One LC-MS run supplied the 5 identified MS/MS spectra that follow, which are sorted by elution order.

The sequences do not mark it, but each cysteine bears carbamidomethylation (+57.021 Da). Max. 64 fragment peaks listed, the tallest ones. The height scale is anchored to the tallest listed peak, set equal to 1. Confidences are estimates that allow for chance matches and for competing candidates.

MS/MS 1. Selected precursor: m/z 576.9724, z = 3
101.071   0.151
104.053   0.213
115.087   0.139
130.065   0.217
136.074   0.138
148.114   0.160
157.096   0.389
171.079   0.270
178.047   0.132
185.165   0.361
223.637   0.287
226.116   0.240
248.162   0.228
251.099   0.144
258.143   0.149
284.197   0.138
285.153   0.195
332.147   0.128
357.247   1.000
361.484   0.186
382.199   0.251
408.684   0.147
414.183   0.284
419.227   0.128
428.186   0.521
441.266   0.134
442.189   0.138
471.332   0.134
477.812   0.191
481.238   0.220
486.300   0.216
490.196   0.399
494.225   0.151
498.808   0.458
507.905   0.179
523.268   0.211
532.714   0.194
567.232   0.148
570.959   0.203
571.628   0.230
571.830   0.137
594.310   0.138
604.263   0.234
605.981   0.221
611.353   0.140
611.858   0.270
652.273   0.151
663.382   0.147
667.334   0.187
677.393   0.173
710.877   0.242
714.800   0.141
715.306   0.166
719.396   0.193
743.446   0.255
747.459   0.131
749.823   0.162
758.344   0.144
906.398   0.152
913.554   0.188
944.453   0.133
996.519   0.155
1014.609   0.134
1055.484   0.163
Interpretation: CITDPQTGLCLLPLK
Confidence: probable, 90%
Modified residues: only the fixed ones
Formula: C75H129N19O23S2
Bond coverage: 6 of 14
From protein: Plectin (PLEC, Q15149)
Organism: Homo sapiens
Fragment ions:
y3 +PLK 357.25
y6 +CLL 743.45
y8 +GL 913.55
y9 +T 1014.61
y10²⁺ +Q 571.83
b4 490.20
b6 +PQ 715.31
y11-H2O²⁺ 611.35
y13-H2O²⁺ 719.40
p-H2O³⁺ 570.96
internal TDPQ 442.19
imm Q 101.07

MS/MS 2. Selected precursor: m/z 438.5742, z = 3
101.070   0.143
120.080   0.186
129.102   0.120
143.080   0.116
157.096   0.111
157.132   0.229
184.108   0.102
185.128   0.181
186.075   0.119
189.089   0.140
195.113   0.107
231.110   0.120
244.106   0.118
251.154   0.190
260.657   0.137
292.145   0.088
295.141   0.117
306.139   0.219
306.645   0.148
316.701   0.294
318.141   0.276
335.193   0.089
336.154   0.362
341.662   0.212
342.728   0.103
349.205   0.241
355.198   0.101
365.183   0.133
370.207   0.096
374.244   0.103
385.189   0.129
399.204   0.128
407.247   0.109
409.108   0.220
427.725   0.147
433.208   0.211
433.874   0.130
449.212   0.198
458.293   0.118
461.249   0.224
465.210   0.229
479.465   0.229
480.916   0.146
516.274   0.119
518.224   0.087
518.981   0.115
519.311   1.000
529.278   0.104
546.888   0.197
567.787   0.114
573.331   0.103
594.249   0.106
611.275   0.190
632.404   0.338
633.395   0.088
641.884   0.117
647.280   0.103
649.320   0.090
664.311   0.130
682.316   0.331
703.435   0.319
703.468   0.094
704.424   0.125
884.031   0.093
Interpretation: TSFFQALGITTK
Confidence: secure, 99%
Modified residues: none
Formula: C61H96N14O18
Bond coverage: 6 of 11
Fragment ions:
y3 +TTK 349.21
y5 +GI 519.31
y6 +L 632.40
y6²⁺ 316.70
y7 +A 703.44
b2 +TS 189.09
b3 +F 336.15
b5 +FQ 611.28
b6 +A 682.32
y1-H2O 129.10
y5-H2O²⁺ 251.15
y8-H2O²⁺ 407.25
b3-H2O 318.14
b4-H2O 465.21
b5-NH3 594.25
b6-H2O 664.31
internal AL-CO 157.13
internal AL 185.13
internal FF 295.14
internal QALG 370.21
imm Q 101.07
imm F 120.08

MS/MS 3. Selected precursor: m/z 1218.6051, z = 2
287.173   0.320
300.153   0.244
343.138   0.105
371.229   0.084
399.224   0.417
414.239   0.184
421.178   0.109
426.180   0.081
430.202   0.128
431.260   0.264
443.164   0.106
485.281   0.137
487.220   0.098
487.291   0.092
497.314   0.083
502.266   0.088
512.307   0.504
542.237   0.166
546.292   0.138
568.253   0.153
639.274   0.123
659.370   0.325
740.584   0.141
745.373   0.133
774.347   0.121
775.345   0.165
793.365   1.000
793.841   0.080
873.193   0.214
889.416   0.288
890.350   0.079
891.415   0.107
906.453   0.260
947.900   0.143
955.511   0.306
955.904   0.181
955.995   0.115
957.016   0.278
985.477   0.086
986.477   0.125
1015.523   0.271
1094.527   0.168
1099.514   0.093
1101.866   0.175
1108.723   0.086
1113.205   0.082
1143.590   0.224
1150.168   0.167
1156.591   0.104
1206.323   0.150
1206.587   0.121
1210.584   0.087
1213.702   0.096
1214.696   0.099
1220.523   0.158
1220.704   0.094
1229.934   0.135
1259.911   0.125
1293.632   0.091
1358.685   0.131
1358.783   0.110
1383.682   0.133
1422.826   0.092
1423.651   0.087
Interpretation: VLDALFPCVQGGTTAIPGAFGCGK
Confidence: probable, 90%
Modified residues: only the fixed ones
Formula: C108H170N28O32S2
Bond coverage: 9 of 23
From protein: V-type proton ATPase catalytic subunit A (ATP6V1A, P38606)
Organism: Homo sapiens
Fragment ions:
y5 568.25
y8 +PGA 793.37
y9 +I 906.45
y14 1293.63
y18²⁺ 889.42
b4 399.22
b5 +L 512.31
b6 +F 659.37
b9 +PCV 1015.52
b10 +Q 1143.59
b13 +GGT 1358.69
a4 371.23
internal LDA 300.15
internal PCVQG 542.24

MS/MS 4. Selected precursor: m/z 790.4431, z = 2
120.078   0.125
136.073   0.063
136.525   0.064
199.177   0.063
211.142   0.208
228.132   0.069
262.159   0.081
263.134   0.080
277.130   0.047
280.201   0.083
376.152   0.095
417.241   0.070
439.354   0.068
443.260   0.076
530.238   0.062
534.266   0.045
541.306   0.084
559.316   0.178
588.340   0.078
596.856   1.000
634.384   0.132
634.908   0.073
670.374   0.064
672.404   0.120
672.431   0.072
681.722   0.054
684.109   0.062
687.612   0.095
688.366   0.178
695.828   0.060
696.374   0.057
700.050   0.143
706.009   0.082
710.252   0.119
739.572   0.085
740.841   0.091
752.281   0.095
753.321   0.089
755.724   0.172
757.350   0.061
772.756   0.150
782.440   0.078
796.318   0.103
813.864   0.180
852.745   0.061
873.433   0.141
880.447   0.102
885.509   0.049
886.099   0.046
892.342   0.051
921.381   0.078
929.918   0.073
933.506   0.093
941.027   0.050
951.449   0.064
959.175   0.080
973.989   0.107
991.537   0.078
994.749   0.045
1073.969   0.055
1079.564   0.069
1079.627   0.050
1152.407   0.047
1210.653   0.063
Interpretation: [Gln->pyro-Glu]-QIYPPINVLPSLSR
Confidence: probable, 90%
Modified residues: cyclisation to pyroglutamate on the N-terminus
Formula: C74H118N18O20
Bond coverage: 4 of 13
Fragment ions:
y5 559.32
y6 +L 672.40
y8 +NV 885.51
y8²⁺ 443.26
y11²⁺ +PPI 596.86
y5-H2O 541.31
y11-NH3²⁺ 588.34
imm Y 136.07

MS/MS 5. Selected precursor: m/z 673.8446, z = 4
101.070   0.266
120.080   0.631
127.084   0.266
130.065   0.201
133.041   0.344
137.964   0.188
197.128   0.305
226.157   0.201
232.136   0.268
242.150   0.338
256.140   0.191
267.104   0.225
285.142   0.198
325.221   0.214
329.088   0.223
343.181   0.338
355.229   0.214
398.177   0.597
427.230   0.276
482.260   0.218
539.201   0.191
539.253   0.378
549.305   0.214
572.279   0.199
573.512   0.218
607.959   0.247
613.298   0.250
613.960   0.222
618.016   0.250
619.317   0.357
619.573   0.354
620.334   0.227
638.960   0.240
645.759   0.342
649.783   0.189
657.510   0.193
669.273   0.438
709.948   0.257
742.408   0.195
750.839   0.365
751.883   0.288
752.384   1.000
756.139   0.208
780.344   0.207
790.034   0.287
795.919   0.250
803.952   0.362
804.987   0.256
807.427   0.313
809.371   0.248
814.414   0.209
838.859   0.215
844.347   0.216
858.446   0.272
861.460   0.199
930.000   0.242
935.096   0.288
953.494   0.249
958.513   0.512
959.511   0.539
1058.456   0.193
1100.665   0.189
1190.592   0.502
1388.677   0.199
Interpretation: HEPVGVCGQIIPWNFPLVMQGWK
Confidence: probable, 90%
Modified residues: only the fixed ones
Formula: C126H186N32O30S2
Bond coverage: 5 of 22
From protein: Aldehyde dehydrogenase X, mitochondrial (ALDH1B1, P30837)
Organism: Homo sapiens
Fragment ions:
y7 861.46
y8 +P 958.51
y12²⁺ 751.88
b6 619.32
b10²⁺ 539.25
b11 +I 1190.59
y11-NH3 1388.68
imm Q 101.07
imm F 120.08
imm C(cam) 133.04
y8 isotope 959.51

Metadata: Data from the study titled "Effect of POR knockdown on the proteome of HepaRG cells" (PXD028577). Organism: Homo sapiens. Proteins were proteolysed with trypsin. Instrument = 6550 iFunnel Q-TOF LC/MS.